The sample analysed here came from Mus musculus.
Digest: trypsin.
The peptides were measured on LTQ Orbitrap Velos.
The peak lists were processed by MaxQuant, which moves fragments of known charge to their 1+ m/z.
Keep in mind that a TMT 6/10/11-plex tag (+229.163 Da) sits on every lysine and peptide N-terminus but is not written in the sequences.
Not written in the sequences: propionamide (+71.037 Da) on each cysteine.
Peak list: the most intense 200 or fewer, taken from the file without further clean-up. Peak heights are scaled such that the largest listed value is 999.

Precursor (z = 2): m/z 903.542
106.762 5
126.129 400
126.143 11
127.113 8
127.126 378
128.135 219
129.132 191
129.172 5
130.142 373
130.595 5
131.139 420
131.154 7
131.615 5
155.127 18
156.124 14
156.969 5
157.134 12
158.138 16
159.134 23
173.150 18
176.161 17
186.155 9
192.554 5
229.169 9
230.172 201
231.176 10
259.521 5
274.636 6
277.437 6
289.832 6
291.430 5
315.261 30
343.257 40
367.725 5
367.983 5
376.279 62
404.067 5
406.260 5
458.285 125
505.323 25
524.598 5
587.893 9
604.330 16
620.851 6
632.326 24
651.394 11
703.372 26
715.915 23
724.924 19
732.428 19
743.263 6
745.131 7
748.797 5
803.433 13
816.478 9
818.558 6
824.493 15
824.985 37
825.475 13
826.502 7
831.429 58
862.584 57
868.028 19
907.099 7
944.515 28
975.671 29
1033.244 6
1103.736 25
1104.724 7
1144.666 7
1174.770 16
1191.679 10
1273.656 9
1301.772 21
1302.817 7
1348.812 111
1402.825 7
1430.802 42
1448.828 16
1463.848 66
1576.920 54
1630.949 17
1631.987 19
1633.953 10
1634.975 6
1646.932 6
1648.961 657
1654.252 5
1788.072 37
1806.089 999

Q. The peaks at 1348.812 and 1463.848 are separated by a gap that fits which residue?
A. With a residue mass of 115.027, aspartate (D) matches the gap of 115.036.

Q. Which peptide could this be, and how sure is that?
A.
- LDCAQLKEK | 99%

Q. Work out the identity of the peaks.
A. 126.129 (reporter ion), 127.126 (reporter ion), 128.135 (reporter ion), 129.132 (reporter ion), 130.142 (reporter ion), 131.139 (reporter ion), 230.172 (intact tag), 231.176 (intact tag isotope), 315.261 (a1), 343.257 (b1), 376.279 (y1), 458.285 (b2), 505.323 (y2), 587.893 (y6++), 604.330 (a3), 632.326 (b3), 651.394 (b7++), 703.372 (b4), 715.915 (b8++), 732.428 (y8++), 803.433 (a5), 831.429 (b5), 862.584 (y3), 944.515 (b6), 975.671 (y4), 1103.736 (y5), 1174.770 (y6), 1301.772 (b7), 1348.812 (y7), 1463.848 (y8), 1806.089 (precursor)

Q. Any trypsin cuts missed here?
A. 1; cleavage was missed after K7.

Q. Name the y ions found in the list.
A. y1, y2, y3, y4, y5, y6, y7 and y8.

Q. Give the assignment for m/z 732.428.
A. Identity of m/z 732.428: y8++ - the last 8 residues (DCAQLKEK), charge 2+.

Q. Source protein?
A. 2',3'-cyclic-nucleotide 3'-phosphodiesterase (Cnp, P16330), residues 155 to 163.